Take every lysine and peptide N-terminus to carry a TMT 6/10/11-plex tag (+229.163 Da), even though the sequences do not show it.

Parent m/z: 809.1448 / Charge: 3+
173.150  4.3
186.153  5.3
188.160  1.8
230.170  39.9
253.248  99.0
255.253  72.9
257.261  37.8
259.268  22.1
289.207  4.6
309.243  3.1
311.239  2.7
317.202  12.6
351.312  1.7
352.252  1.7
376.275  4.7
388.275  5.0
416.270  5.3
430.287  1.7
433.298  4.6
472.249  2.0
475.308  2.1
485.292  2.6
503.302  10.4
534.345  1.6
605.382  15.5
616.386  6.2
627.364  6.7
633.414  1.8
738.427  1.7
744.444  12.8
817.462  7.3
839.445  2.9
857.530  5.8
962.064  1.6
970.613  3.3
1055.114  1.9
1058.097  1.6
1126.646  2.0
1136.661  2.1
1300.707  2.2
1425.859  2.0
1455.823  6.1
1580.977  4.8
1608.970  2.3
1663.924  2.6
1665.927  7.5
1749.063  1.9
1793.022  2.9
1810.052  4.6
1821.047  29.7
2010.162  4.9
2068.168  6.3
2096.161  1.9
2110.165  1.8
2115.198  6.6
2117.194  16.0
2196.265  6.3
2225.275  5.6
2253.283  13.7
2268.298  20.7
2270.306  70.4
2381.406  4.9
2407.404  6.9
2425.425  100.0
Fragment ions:
y1+ +K: 376.28
y2+ +G: 433.30
y3+ +T: 534.35
y4+ +A: 605.38
y6+ +PD[+21.9819]: 839.45
y10+: 1455.82
y13+ +QLI: 1810.05
y14++ +L: 962.06
y15+ +S: 2010.16
y16++ +V: 1055.11
b1+ +S: 317.20
b2+ +V: 416.27
b3+ +S: 503.30
b4+ +L: 616.39
b5+ +Q: 744.44
b6+ +L: 857.53
b7+ +I: 970.61
b13+: 1821.05
y13-NH3+: 1793.02
b3-H2O+: 485.29
a1+: 289.21
a2+: 388.28
a3+: 475.31
p+: 2425.43
cleaved tag: 230.17
Candidate: SVSLQLISATKPDATGK with a sodium ion in place of a proton (+21.982 Da) (unlocalised) - fairly high, 90%
Measured neutral mass: 2424.413 Da

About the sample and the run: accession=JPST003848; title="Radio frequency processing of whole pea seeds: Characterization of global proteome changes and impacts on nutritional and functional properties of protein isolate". The sample derives from Lathyrus oleraceus subsp. oleraceus. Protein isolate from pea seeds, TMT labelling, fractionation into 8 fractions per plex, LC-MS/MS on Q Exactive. Conditions of this sample: material: seed protein isolate. The protease used was trypsin. Instrument: Q Exactive.